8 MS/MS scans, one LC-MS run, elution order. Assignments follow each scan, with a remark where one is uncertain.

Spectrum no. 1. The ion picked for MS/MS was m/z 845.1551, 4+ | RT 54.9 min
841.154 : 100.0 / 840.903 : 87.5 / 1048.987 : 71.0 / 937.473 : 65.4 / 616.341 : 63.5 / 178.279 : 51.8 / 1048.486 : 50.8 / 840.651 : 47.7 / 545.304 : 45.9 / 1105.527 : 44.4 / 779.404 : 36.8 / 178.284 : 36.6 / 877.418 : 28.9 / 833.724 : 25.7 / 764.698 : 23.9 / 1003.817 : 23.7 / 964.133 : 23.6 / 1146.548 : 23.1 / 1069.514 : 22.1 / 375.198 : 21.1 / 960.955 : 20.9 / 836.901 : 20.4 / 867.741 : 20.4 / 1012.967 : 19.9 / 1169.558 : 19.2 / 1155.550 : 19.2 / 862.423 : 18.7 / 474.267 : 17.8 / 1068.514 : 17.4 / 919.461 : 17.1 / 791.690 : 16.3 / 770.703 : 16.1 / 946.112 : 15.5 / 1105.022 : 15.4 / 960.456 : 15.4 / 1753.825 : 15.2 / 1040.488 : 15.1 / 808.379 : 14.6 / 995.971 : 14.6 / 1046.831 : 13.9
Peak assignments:
375.198	y3 +AER
474.267	y4 +V
545.304	y5 +A
616.341	y6 +A
779.404	y7 +Y
937.473	y9 +GT
1068.514	y10 +M
1169.558	y11 +T
1753.825	b16
877.418	b16++
1012.967	b18++ +PC[+71.0371]
1048.486	b19++ +A
1105.022	b20++ +L
1155.550	b21++ +T
770.703	b21+++
919.461	y9-H2O
995.971	y18-NH3++
1146.548	b21-H2O++
840.651	precursor-H2O++++
840.903	precursor-NH3++++
841.154	precursor-NH3++++ isotope
1048.987	b19++ isotope
1069.514	y10 isotope
Candidate: VNLIGEHTDYNGGHVFPC[+71.0371]ALTMGTYAAVAER (confidence 0.90)

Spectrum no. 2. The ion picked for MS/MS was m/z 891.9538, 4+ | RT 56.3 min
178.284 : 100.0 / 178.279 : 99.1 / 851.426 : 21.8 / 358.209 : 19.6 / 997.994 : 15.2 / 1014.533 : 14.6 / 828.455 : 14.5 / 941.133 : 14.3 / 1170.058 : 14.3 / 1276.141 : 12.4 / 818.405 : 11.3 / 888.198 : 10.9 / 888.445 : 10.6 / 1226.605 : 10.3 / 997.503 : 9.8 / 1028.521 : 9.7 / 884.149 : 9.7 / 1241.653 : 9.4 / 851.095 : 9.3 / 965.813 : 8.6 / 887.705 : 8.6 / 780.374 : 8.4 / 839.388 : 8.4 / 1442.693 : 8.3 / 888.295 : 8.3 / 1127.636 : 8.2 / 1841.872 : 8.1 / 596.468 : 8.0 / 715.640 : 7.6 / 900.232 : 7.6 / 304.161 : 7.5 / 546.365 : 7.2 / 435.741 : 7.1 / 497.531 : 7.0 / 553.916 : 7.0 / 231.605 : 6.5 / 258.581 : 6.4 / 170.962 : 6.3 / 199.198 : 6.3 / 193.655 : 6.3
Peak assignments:
358.209	y3 +PNK
828.455	y8
1014.533	y9 +W
997.994	b18++
1170.058	b22++
780.374	b22+++
1226.605	b23++ +I
1276.141	b24++ +V
851.095	b24+++
997.503	y9-NH3
887.705	precursor-NH3++++
851.426	b24+++ isotope
Candidate: ANITKVEEGVVYNHDDPISADAIVWTAGIQPNK (confidence 0.60)

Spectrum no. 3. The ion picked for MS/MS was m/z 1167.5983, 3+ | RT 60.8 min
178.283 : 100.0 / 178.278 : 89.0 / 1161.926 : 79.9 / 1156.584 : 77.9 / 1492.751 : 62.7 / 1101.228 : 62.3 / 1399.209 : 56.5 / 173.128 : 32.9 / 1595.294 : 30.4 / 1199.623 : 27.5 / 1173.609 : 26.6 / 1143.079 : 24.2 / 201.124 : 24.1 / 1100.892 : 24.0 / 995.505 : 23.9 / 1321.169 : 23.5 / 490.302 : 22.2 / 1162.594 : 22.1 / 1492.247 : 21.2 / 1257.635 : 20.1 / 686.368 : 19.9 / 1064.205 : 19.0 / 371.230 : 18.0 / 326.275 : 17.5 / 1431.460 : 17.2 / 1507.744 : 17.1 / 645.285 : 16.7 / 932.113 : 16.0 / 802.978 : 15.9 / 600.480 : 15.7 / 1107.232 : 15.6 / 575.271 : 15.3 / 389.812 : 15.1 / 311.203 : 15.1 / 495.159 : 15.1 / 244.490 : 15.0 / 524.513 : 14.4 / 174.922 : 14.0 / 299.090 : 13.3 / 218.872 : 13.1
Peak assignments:
1156.584	y10
1143.079	y21++
1199.623	y22++ +L
1321.169	y24++ +QD
1399.209	y26++ +GV
1492.247	y27++ +W
1100.892	y30+++ +LGF
201.124	b2 +TV
371.230	b4 +LG
686.368	b6-H2O
173.128	a2
1161.926	precursor-NH3+++
1101.228	y30+++ isotope
1492.751	y27++ isotope
Candidate: TVLGFWGVQDLHTVVIEGHNAAPDQAQEIVEK (confidence 0.90)
Elemental formula: C157H242N42O49
Matched intensity: 47%
Order not shown by the fragments: T1-V2, L3-G4, G7-V8, Q9-D10, H12-A22, P23-K32

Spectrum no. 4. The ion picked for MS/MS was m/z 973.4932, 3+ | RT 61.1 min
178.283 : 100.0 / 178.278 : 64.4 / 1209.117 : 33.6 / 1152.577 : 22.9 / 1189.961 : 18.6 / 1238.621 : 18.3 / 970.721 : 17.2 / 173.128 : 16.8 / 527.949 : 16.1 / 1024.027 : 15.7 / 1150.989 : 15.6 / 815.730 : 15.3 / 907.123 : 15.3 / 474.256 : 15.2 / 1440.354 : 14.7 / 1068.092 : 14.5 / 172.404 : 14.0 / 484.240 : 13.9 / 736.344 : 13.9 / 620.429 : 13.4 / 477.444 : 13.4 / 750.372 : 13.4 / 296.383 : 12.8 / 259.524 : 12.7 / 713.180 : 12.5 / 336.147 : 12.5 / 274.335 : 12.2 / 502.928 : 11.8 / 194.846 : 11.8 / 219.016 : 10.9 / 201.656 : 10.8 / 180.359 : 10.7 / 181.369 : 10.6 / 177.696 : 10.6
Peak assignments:
474.256	y4
750.372	y12++
1024.027	y17++
1152.577	y19++ +EQ
1209.117	y20++ +I
484.240	b5-H2O
173.128	a2
Candidate: SIDSVIEQYVSVVRPM[+15.9949]HNQFVEPTK (confidence 0.60)

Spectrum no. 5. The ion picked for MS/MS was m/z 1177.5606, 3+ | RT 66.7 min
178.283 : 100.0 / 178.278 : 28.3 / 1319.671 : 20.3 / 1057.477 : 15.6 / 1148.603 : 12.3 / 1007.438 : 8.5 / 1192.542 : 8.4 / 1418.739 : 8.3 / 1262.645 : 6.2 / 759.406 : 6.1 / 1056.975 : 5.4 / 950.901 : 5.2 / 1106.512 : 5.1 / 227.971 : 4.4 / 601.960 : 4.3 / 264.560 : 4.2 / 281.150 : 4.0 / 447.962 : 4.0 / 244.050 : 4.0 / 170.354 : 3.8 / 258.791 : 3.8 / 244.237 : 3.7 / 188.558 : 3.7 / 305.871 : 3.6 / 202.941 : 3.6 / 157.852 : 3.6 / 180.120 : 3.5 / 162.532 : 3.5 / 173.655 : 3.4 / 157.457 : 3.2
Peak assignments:
1148.603	y12
1262.645	y14 +GG
1319.671	y15 +G
1418.739	y16 +V
759.406	y17++ +V
950.901	b18++
1007.438	b19++ +L
1056.975	b20++ +V
1106.512	b21++ +V
Candidate: M[+15.9949]GSGTDASEFADKEPFDVLVVGGGPAGASAAIYTAR (confidence 0.60)

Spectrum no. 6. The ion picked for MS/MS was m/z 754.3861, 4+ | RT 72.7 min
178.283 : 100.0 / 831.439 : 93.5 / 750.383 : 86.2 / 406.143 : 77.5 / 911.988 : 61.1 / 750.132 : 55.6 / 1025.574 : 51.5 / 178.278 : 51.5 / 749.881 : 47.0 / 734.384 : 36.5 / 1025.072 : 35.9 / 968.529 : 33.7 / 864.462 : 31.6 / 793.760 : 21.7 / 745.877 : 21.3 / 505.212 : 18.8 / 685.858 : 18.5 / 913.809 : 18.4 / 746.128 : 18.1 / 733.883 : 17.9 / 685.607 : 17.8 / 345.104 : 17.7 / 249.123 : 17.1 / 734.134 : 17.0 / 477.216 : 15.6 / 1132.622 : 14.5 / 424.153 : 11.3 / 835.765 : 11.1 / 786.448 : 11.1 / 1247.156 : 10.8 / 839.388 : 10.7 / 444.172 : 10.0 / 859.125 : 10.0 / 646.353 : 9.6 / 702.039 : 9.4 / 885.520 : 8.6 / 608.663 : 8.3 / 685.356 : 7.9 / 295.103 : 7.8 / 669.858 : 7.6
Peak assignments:
786.448	y6
885.520	y7 +V
911.988	y15++
968.529	y16++ +I
1025.072	y17++ +L
831.439	y21+++
864.462	y22+++ +V
685.356	y23++++ +M[+15.9949]
424.153	b3 +EFM[+15.9949]
406.143	b3-H2O
505.212	b4-H2O
249.123	a2
749.881	precursor-H2O++++
750.132	precursor-NH3++++
345.104	int NDD
444.172	int VNDD
685.607	y23++++ isotope
685.858	y23++++ 2nd isotope
750.383	precursor-NH3++++ isotope
1025.574	y17++ isotope
Candidate: EFM[+15.9949]VNDDVLIPRPETEEVVFHLLEK (confidence 0.90)
Elemental formula: C136H212N32O43S
Matched intensity: 63%
Order not shown by the fragments: E1-F2, N5-V8, P11-V18, F20-K25

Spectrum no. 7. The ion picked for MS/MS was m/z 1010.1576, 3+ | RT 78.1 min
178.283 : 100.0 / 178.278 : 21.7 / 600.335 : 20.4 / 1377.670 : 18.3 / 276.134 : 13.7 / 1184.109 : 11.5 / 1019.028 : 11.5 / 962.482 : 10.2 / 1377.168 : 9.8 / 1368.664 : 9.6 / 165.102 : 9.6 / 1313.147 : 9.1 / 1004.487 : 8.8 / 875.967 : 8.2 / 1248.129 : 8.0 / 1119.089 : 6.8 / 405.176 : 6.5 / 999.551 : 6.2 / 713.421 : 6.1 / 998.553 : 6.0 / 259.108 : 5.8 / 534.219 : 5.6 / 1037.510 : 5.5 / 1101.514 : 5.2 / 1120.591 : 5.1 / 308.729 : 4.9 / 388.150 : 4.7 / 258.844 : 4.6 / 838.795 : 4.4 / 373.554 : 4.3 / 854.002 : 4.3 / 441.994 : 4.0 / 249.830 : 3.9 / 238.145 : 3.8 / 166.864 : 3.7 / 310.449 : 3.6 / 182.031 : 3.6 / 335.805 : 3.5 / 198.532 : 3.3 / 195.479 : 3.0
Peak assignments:
600.335	y6
713.421	y7 +I
998.553	y10 +GLD
962.482	y17++
1019.028	y18++ +L
1119.089	y20++ +TV
1248.129	y22++ +EE
1377.168	y24++ +EE
276.134	b2 +FQ
405.176	b3 +E
534.219	b4 +E
1368.664	y24-NH3++
259.108	b2-NH3
388.150	b3-NH3
1004.487	precursor-NH3+++
999.551	y10 isotope
1377.670	y24++ isotope
Candidate: FQEEEETVLC[+71.0371]SVHLWEGLDIPGDALK (confidence 0.90)

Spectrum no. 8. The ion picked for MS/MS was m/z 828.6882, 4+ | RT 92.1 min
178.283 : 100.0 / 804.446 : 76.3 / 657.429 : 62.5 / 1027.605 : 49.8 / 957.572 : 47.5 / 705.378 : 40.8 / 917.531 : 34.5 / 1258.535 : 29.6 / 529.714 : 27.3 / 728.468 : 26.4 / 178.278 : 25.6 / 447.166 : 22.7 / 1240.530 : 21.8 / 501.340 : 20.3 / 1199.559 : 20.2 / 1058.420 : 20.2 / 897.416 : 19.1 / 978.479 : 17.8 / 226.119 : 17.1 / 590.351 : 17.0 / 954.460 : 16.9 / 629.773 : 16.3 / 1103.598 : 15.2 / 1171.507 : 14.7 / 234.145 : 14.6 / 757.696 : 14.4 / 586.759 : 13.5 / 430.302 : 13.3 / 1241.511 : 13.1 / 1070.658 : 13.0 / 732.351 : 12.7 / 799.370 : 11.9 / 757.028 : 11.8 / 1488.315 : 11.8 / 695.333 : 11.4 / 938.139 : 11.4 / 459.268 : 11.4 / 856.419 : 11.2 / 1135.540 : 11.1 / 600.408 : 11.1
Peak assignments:
430.302	y4
501.340	y5 +A
600.408	y6 +V
657.429	y7 +G
728.468	y8 +A
957.572	y10 +QT
1070.658	y11 +I
1027.605	y20++
447.166	b4
1058.420	b10
1171.507	b11 +L
1258.535	b12 +S
1240.530	b12-H2O
1241.511	b12-NH3
Candidate: GNQM[+15.9949]PDDVNALSPQIIIGAQYIQTAGVALGLK (confidence 0.45) or GNQM[+15.9949]PDDVNALSPQIIIGAQYIQTAGVALGIK (confidence 0.45)

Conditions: Sample source (organism): Bacillus subtilis subsp. subtilis str. 168. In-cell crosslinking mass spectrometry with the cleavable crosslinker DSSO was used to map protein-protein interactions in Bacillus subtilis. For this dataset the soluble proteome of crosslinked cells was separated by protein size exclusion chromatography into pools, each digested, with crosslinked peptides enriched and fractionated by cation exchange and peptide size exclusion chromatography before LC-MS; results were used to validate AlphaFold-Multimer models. Cells crosslinked in suspension with DSSO, lysed; soluble proteome fractionated by protein SEC into pools; tryptic digestion; crosslinked peptides enriched by SCX and separated by peptide SEC; Orbitrap Fusion Lumos or Q Exactive HF LC-MS/MS. Recorded for this sample: strain: 168; material: cells, soluble proteome; treatment: in-cell crosslinking with DSSO; extract: crosslinked peptides enriched by cation exchange and size exclusion chromatography. Digestion protease: trypsin. Instrument = Orbitrap Fusion Lumos.